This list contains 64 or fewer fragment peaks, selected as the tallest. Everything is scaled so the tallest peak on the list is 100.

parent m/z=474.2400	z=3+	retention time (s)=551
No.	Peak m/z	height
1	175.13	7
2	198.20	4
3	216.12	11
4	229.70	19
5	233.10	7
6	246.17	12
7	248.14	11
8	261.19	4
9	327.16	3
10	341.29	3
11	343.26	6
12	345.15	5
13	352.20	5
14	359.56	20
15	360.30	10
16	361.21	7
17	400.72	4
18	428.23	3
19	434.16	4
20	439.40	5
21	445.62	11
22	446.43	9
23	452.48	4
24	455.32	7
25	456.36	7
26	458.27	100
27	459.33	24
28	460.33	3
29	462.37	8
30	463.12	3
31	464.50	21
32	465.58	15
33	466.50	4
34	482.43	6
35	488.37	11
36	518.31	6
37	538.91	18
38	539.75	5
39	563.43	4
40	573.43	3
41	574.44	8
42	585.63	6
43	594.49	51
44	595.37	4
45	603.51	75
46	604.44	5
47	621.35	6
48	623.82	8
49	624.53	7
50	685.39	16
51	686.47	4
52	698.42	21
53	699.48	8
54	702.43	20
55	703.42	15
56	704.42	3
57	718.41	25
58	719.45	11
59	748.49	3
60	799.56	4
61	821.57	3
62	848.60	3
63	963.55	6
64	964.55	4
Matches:
1. SKETKEPYPADR 0.99
Modifications: none
Monoisotopic mass: 1419.6994 Da
Precursor mass error: -0.9 ppm
Share of listed intensity explained: 63%
Cleavages seen: 9 of 11
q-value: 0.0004
Protein match: L-Lysine--8-amino-7-oxononanoate transaminase (bioK, P53555)
Residues: 381-392
Observed mass: 1419.698 Da
Residues the ladder does not order: P9-D11
Matched peaks: 458.27 -> y4+ | 603.51 -> y10++ | 594.49 -> y10-H2O++ | 718.41 -> y6+ | 459.33 -> y4+ M+1 | 359.56 -> y6++ or y9+++ | 229.70 -> y4++ | 538.91 -> y9++ | 685.39 -> b6-H2O+ | 445.62 -> y11+++ | 719.45 -> y6+ M+1 | 488.37 -> y8++ | 216.12 -> b2+ | 623.82 -> b11++ | 574.44 -> b5+ | 175.13 -> y1+ | 621.35 -> y5+ | 963.55 -> b8+ | 482.43 -> b8++ | 345.15 -> b3+ | 352.20 -> b6++ | 686.47 -> b6-H2O+ M+1 | 400.72 -> b7++ | 964.55 -> b8+ M+1 | 198.20 -> b2-H2O+ | 428.23 -> b4-H2O+

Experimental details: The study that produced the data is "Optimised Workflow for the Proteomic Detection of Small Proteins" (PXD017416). The material is from Bacillus subtilis subsp. subtilis str. 168. enzyme=trypsin. The data were collected using CID fragmentation. The fragment scans are low resolution (about ±0.5 m/z).